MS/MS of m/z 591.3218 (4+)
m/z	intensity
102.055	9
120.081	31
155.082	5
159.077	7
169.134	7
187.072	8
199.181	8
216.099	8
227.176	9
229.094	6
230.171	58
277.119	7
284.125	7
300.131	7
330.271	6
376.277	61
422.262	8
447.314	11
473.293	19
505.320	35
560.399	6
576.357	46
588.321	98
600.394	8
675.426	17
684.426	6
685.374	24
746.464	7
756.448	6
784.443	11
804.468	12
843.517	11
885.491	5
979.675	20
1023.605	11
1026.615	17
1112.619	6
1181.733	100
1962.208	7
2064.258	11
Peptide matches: {"K[TMT6plex]DDPVTNLNNAFEVAEK[TMT6plex]": "98%"}
Precursor error: -0.0 ppm; Bonds covered: 11 of 16; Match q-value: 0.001; From protein: Alpha-actinin-4 (ACTN4, O43707); Protein's organism: Homo sapiens; Order not shown by the fragments: K1-D2, N7-L8, N9-F12
Peaks accounted for: imm. E = 102.055, imm. F = 120.081, int(TN) = 216.099, int(NN) = 229.094, cleaved tag = 230.171, int(FE) = 277.119, int(NNA) = 300.131, a1 = 330.271, y1 = 376.277, b2 = 473.293, y2 = 505.320, y3 = 576.357, b3 = 588.321, y4 = 675.426, b4 = 685.374, a5 = 756.448, b5 = 784.443, y5 = 804.468, b6 = 885.491, b8 = 1112.619

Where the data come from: The sample under study is from Homo sapiens. Sample conditions: strain: iPSC line with NKX2-1 GFP and SFTPC tdTomato reporters; material: iPSC-derived alveolar epithelial type 2 cells; genotype: doxycycline-inducible KRAS G12D in AAVS1; extract: whole proteome; tmt mix: doxycycline vs vehicle. Protein digestion was performed with trypsin. The peptides were measured on Q Exactive HF-X. The software merged each recognised isotope cluster into one peak at charge 1.